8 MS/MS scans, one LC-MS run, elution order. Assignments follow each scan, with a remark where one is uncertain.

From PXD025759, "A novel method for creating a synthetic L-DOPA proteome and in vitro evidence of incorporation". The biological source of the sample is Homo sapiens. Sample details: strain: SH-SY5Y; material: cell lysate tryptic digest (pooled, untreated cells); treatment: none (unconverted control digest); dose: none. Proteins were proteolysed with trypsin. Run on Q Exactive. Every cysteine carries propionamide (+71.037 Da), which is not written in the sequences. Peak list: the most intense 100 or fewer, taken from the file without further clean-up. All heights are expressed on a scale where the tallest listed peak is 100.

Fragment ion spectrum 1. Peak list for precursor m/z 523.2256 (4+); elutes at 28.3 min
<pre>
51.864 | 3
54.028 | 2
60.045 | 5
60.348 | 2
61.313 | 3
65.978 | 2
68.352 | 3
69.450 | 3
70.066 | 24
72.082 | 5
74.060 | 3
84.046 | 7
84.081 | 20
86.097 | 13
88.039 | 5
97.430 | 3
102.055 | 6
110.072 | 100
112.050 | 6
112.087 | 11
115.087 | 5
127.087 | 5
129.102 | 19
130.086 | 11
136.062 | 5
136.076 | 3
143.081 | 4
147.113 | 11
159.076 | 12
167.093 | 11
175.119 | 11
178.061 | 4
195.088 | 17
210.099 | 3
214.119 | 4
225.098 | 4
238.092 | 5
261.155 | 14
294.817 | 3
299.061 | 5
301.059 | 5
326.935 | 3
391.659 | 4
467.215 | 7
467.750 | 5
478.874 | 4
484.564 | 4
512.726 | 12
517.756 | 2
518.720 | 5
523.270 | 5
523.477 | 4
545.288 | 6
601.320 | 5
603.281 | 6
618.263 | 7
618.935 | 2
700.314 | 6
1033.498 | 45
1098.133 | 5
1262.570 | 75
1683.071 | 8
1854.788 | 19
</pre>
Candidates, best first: no confident match

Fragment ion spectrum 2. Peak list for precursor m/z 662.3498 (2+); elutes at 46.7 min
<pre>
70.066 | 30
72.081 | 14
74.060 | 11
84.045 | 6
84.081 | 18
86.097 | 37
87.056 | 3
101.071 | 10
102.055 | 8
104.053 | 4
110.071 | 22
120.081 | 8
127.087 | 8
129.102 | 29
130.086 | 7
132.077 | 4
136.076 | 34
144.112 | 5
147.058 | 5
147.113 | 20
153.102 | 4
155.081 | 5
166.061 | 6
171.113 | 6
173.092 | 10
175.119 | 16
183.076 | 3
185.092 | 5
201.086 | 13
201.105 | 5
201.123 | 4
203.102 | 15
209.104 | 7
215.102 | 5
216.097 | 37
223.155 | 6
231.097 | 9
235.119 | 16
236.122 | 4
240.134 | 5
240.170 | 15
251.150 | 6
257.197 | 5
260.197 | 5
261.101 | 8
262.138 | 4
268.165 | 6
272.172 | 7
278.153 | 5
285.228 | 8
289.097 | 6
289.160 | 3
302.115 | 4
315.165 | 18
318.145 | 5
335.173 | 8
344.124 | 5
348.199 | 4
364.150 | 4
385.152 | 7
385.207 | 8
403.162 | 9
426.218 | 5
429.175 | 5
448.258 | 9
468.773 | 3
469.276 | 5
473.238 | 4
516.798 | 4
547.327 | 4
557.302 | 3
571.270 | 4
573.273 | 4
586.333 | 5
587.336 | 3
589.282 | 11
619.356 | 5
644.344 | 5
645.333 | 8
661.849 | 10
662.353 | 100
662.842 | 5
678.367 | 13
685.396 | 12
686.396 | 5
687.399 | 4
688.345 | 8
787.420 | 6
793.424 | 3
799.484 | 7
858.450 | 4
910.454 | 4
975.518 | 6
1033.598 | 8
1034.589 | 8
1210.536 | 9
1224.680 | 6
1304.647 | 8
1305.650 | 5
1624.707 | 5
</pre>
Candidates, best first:
* TNVVTMPTAHPR (prob. 25%)
* another sequence or form (prob. 75%)
Peaks accounted for: imm P = 70.066 | imm V = 72.081 | a1 = 74.060 | imm N = 87.056 | imm M = 104.053 | imm H = 110.071 | y1 = 175.119 | b2 = 216.097 | y2 = 272.172 | b3 = 315.165 | y6 = 678.367 | y8 = 910.454
Looks chimeric with: EAYTAVVYHNR (2+), giving b2 = 201.086 | y2 = 289.160 | b3 = 364.150 | y3 = 426.218 | y4 = 589.282 | y6 = 787.420

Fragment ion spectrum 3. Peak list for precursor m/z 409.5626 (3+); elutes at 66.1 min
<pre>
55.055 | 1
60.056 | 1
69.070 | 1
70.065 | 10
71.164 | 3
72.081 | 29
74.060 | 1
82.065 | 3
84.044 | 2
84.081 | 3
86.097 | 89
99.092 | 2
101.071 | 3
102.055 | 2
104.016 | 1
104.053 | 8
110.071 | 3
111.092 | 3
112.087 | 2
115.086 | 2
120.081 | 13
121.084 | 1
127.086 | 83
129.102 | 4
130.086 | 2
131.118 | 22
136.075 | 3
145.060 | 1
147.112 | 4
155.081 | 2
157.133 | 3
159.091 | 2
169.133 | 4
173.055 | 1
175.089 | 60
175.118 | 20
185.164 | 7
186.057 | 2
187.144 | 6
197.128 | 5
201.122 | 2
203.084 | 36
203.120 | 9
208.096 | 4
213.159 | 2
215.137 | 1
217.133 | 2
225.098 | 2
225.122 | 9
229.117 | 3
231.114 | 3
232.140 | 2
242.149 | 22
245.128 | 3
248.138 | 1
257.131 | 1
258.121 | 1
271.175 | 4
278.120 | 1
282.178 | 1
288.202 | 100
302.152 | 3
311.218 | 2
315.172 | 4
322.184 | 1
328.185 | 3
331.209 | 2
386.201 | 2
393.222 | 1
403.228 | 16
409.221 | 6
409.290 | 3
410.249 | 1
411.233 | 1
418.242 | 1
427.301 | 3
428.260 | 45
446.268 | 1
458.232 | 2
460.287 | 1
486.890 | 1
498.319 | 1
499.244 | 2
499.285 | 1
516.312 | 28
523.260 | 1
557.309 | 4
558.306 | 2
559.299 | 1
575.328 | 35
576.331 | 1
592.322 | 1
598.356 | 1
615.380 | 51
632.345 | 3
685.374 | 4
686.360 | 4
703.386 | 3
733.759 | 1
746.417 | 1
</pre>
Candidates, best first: none found

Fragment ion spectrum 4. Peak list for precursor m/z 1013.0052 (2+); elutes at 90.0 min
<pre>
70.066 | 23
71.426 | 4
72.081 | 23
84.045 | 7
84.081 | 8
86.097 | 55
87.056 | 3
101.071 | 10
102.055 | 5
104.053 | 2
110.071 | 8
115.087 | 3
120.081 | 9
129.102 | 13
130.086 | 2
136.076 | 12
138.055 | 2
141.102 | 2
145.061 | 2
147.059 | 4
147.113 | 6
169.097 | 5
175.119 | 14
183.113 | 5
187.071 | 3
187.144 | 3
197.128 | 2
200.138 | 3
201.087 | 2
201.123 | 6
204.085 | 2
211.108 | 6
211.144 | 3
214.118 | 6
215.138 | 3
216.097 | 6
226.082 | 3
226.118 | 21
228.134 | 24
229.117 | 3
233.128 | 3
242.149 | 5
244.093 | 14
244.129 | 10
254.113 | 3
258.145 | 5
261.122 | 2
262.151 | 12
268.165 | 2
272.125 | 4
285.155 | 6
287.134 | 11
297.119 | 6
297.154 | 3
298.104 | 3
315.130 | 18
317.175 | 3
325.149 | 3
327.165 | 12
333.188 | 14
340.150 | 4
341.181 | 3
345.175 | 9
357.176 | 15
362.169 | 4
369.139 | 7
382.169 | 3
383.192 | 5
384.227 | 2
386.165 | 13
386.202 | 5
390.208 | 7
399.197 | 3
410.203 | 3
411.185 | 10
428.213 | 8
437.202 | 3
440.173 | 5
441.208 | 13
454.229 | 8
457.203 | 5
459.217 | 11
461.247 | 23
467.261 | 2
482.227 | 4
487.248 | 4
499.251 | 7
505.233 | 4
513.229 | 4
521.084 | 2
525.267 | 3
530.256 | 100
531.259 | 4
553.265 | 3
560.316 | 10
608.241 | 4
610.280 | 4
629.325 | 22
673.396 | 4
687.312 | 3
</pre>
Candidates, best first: not identified

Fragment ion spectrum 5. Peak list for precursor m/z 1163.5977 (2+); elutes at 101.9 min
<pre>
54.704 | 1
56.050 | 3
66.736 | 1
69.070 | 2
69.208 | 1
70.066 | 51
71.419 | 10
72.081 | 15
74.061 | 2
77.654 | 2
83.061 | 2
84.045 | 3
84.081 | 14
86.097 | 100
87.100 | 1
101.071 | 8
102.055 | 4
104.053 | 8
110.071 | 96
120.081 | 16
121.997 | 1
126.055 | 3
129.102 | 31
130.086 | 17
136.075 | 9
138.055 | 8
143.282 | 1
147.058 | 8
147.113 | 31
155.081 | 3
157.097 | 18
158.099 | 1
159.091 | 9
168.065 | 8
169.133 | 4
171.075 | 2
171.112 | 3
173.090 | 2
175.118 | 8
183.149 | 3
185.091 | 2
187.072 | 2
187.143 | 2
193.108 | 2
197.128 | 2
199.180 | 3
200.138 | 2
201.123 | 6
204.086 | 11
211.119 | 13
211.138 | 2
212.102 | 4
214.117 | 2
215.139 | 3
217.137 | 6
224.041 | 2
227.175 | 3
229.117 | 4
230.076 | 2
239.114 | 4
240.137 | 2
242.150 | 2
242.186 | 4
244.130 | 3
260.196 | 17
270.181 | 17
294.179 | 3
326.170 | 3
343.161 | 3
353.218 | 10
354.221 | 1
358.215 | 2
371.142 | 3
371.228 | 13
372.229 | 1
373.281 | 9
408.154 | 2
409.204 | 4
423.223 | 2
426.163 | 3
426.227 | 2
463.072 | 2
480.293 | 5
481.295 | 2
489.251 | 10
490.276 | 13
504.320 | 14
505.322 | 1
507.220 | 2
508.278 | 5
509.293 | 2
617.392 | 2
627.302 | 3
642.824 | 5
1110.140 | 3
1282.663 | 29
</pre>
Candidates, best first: unassigned

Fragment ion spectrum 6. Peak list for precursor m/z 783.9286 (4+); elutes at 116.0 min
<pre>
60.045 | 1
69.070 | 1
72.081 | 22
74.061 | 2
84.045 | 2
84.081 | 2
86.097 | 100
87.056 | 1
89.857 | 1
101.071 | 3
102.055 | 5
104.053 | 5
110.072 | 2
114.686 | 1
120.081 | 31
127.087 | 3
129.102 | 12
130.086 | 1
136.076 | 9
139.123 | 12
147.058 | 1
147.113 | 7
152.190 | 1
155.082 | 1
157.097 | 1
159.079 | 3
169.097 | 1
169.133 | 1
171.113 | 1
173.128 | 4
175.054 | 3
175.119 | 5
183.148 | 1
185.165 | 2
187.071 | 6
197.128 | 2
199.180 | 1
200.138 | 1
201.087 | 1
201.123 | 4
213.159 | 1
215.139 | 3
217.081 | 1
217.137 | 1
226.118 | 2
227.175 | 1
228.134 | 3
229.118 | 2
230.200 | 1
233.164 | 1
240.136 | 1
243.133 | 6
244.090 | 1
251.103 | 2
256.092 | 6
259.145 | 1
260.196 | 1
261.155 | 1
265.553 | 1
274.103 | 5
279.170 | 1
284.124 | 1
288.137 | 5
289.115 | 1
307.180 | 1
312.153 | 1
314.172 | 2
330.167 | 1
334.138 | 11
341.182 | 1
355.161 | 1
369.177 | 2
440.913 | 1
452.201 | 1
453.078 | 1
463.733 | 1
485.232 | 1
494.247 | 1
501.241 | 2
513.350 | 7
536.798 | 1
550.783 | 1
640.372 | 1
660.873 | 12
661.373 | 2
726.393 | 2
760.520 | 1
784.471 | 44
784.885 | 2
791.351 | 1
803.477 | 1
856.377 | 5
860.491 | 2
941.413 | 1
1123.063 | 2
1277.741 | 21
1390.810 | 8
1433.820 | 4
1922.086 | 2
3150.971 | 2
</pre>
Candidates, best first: no reliable match

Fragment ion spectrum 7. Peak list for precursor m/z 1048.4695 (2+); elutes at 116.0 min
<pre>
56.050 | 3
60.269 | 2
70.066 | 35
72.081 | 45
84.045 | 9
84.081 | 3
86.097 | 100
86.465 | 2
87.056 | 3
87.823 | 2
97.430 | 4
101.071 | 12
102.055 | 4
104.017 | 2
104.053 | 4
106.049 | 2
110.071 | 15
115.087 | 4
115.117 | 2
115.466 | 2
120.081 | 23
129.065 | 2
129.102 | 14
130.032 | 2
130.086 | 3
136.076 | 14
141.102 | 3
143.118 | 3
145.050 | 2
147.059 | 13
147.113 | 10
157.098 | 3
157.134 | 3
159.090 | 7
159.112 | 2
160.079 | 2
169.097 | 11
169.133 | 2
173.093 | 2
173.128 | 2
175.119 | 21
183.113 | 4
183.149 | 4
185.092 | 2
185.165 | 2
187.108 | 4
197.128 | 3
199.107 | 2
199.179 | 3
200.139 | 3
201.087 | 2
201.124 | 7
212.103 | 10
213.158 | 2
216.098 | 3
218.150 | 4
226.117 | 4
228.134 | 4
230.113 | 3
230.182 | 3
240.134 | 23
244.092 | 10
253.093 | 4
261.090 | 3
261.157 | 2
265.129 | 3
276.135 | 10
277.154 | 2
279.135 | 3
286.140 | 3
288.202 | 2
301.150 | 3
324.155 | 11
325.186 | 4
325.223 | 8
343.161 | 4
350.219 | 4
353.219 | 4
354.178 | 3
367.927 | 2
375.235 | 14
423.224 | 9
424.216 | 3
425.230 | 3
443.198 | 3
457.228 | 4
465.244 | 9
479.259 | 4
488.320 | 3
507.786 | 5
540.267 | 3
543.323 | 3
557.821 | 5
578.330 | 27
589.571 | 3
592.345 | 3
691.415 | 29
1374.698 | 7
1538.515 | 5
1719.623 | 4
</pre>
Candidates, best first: no peptide assigned
Some peaks fit a peptide that may have been co-isolated: LVHDLLPPEVCSLLNPAAIYANNEISLR (3+), giving y1 = 175.119 | b2 = 213.158 | y2 = 288.202 | b3 = 350.219 | y3 = 375.235 | b4 = 465.244 | y4 = 488.320 | b5 = 578.330 | b6 = 691.415

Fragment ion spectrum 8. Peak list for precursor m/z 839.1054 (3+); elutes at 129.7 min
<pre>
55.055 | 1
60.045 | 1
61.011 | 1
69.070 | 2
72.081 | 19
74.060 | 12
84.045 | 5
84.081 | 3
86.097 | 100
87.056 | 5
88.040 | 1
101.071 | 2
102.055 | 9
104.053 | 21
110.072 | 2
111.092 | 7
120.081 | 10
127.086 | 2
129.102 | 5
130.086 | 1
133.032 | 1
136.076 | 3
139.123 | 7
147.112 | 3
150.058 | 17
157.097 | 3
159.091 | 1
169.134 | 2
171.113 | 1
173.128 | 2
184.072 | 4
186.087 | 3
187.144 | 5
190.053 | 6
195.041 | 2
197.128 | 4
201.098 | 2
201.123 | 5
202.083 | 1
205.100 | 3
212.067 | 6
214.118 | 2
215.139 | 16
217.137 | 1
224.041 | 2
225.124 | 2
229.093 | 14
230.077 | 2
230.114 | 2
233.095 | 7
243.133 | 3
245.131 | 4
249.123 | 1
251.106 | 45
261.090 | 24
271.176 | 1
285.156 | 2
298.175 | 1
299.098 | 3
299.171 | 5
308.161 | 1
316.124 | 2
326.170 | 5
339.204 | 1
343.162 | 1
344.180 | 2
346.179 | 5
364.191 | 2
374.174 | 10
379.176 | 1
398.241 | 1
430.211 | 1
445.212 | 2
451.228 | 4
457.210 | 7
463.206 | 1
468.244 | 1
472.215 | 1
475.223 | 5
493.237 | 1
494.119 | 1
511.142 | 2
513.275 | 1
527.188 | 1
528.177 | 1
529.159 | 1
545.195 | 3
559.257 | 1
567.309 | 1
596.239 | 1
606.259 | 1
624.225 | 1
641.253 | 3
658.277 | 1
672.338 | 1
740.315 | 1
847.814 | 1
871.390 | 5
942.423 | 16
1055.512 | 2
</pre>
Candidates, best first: unidentified
Some peaks fit a peptide that may have been co-isolated: NNSNDIVNAIMELTM (2+), giving y1 = 150.058 | b2 = 229.093 | y2 = 251.106 | b3 = 316.124 | y3 = 364.191 | b5 = 545.195 | b6 = 658.277 | b8 = 871.390 | b9 = 942.423 | b10 = 1055.512